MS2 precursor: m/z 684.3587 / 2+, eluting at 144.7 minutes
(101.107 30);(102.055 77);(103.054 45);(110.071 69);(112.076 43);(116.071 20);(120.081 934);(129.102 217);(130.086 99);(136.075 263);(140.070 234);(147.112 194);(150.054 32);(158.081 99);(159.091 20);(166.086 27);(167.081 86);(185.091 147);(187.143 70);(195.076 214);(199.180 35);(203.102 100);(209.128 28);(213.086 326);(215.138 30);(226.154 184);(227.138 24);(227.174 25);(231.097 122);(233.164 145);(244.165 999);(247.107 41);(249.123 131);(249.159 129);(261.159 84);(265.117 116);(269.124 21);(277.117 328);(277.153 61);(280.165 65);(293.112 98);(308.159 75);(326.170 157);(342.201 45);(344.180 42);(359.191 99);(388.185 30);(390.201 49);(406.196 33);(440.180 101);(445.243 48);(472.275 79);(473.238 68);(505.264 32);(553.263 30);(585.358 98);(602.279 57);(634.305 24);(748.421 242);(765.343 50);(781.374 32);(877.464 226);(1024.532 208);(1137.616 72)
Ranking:
  ETLFEYLLDPK, 0.99
Elemental formula: C65H98N12O20; Calculated monoisotopic mass: 1366.7020 Da; Error: +0.6 ppm; Intensity explained: 83%; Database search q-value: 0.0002; Protein match: BMA-CYC-2.2 (Bma-cyc-2.2, A0A0K0J057); Taxon: Brugia malayi; Precursor neutral mass: 1366.703 Da
Interpreted peaks: [(244.165, "y2"), (120.081, "Imm-F"), (277.117, "FE internal"), (213.086, "b2-H2O"), (136.075, "Imm-Y"), (748.421, "y6"), (877.464, "y7"), (129.102, "y1-H2O"), (1024.532, "y8"), (147.112, "y1"), (226.154, "y2-H2O"), (326.170, "b3-H2O"), (233.164, "LF-CO internal"), (249.123, "FE-CO internal"), (249.159, "YL-CO internal"), (231.097, "b2"), (265.117, "EY-CO internal"), (440.180, "FEY internal"), (203.102, "a2"), (359.191, "y3"), (130.086, "y1-NH3"), (293.112, "EY internal"), (585.358, "y5"), (261.159, "LF internal"), (472.275, "y4"), (102.055, "a1"), (1137.616, "y9"), (187.143, "TL-CO internal"), (473.238, "b4-H2O"), (277.153, "YL internal"), (602.279, "b5-H2O"), (765.343, "b6-H2O"), (390.201, "LFE internal"), (342.201, "LLD internal"), (344.180, "b3"), (199.180, "LL-CO internal"), (406.196, "EYL internal"), (505.264, "YLLD internal"), (388.185, "EYL-H2O internal"), (101.107, "Imm-K"), (553.263, "LFEY internal"), (215.138, "TL internal"), (227.174, "LL internal"), (227.138, "y2-NH3")]

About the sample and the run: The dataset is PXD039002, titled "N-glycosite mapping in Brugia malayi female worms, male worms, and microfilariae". Sample from Brugia malayi. The sample: material: microfilariae; time: microfilariae; treatment: PNGase F deglycosylation in 18O water; extract: total tryptic peptides (no enrichment). The sample was digested using trypsin. For these measurements the instrument was Q Exactive and fragmentation was done by HCD.